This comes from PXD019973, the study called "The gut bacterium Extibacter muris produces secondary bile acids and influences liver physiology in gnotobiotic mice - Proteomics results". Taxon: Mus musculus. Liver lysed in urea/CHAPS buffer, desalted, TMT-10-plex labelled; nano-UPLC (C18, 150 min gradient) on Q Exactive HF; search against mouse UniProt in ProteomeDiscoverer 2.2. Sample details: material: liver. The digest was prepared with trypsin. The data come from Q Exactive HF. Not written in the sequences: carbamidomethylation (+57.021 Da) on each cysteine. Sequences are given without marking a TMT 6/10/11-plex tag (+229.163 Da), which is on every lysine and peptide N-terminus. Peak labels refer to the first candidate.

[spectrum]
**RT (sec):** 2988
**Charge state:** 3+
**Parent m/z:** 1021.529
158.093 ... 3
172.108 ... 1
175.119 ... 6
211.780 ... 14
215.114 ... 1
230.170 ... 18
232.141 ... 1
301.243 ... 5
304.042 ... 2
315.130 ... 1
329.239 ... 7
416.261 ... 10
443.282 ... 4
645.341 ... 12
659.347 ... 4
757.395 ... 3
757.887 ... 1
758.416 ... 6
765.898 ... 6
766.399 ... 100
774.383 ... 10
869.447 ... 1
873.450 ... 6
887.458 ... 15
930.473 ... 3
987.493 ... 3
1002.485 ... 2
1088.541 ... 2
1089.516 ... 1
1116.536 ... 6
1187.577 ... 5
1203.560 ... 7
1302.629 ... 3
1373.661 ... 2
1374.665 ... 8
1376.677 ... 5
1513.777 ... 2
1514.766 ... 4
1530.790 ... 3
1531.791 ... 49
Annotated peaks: -
Ranking: not identified
Precursor neutral mass: 3061.565 Da